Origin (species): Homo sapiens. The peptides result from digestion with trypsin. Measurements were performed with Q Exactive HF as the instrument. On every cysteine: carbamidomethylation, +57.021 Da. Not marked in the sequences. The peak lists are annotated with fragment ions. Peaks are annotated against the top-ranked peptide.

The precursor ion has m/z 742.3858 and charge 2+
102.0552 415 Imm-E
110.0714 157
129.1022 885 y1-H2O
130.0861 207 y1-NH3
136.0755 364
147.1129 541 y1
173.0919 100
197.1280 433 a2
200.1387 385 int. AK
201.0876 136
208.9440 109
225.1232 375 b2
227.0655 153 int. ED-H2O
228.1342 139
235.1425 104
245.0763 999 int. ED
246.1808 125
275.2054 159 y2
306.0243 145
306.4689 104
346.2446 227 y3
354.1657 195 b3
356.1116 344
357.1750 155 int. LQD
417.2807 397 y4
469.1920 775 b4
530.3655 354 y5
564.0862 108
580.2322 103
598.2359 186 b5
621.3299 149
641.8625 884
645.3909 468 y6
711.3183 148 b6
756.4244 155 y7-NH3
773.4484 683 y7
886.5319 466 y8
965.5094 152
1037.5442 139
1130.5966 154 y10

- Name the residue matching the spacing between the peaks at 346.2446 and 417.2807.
  For a gap of 71.0361, the match is alanine (A), with residue mass 71.0371.

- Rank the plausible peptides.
  (pyro)-QLEDELQDLAAKK [0.99]

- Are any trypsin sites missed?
  Yes, 1; the enzyme did not cut after K12.